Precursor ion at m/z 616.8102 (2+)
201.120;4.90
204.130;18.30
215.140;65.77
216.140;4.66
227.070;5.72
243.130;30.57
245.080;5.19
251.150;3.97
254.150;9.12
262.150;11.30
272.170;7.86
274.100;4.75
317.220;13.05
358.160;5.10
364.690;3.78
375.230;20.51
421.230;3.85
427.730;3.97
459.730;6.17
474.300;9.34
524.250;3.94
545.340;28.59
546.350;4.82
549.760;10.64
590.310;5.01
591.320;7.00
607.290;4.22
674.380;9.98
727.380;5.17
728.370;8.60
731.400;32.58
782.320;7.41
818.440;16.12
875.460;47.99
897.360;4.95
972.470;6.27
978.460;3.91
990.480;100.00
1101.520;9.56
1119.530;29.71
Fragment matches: 262.150: y2, 375.230: y3, 474.300: y4, 545.340: y5, 674.380: y6, 731.400: y7, 818.440: y8, 875.460: y9, 990.480: y10, 1119.530: y11, 243.130: b2, 358.160: b3, 972.470: y10-H2O, 1101.520: y11-H2O, 215.140: a2, 274.100: int. SGE
Peptide candidates:
* IEDGSGEAVLSR: 0.99
Modifications: none; Elemental formula: C50H85N15O21; Calculated monoisotopic mass: 1231.6044 Da; Intensity explained: 73%; Backbone bonds with an ion: 10 of 11; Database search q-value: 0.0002; Species: Rattus norvegicus; Observed mass: 1231.606 Da; Cleavage: one end was not made by the enzyme; Order not shown by the fragments: S11-R12

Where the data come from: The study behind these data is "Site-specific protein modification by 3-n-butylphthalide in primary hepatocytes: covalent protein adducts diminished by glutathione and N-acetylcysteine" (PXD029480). Sampled organism(s): Rattus norvegicus. The proteins underwent trypsin digestion. The data come from Q Exactive HF-X.